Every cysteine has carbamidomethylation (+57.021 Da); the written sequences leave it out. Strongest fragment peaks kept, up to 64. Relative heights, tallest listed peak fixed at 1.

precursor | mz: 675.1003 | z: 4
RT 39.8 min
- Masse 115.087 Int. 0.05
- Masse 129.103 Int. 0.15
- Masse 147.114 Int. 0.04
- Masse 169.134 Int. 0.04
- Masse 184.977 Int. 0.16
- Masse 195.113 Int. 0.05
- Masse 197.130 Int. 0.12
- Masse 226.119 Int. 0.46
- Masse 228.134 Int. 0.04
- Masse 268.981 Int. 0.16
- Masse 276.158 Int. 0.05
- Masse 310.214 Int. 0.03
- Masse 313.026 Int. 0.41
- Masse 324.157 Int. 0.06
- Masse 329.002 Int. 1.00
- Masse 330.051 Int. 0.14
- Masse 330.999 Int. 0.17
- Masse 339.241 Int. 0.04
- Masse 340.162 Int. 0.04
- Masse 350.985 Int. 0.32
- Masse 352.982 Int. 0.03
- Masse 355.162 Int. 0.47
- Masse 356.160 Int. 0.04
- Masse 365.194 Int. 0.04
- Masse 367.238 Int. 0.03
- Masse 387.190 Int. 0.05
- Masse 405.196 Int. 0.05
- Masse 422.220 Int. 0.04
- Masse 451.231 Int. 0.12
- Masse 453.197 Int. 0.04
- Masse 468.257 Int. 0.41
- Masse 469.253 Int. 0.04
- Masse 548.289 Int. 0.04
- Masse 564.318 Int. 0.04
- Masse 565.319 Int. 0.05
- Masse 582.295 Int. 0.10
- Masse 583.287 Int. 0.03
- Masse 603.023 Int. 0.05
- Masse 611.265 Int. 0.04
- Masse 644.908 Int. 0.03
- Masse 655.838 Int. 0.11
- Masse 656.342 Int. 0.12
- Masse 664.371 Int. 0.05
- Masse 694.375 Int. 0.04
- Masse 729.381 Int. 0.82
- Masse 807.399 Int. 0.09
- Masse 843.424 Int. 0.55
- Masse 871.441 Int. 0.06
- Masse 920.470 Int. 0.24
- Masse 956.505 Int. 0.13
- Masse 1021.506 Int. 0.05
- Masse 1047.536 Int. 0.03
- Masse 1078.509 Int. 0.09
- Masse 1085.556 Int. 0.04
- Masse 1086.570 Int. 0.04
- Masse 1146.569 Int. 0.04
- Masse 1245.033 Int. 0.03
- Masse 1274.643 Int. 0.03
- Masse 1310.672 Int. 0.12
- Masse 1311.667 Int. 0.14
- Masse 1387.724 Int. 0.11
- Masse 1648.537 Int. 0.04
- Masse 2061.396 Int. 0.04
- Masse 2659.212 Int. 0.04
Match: KNPQPPEETGPVLPQEINPQVEEK
Assignment confidence: 0.99
Modifications: none
Monoisotopic mass: 2696.3657 Da
Matched intensity: 62%
Backbone bonds with an ion: 14 of 23
Protein: Sterile alpha motif domain-containing protein 15 (SAMD15, Q9P1V8)
Position in protein: 371-394
Protein's organism: Homo sapiens
Annotation:
147.11  y_1
276.16  y_2
405.20  y_3
729.38  y_6
365.19  y_6++
843.42  y_7
422.22  y_7++
956.51  y_8
1085.56  y_9
1310.67  y_11
655.84  y_11++
468.26  b_4
565.32  b_5
920.47  b_8
1021.51  b_9
1078.51  b_10
1274.64  b_12
1387.72  b_13
694.38  b_13++
871.44  b_16++
129.10  y_1-H2O
387.19  y_3-H2O
226.12  b_2-NH3
451.23  b_4-NH3
548.29  b_5-NH3
169.13  internal PV-CO
195.11  internal PP
197.13  internal PV
228.13  internal IN
310.21  internal PVL
324.16  internal PPE
340.16  internal NPQ
355.16  internal PQE
367.24  internal GPVL
453.20  internal PPEE
582.30  internal PQEIN
664.37  internal PVLPQE
656.34  y_11++ isotope
1311.67  y_11 isotope

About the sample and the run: The sample comes from Homo sapiens. The protease here was trypsin. Note that fragmentation was by HCD.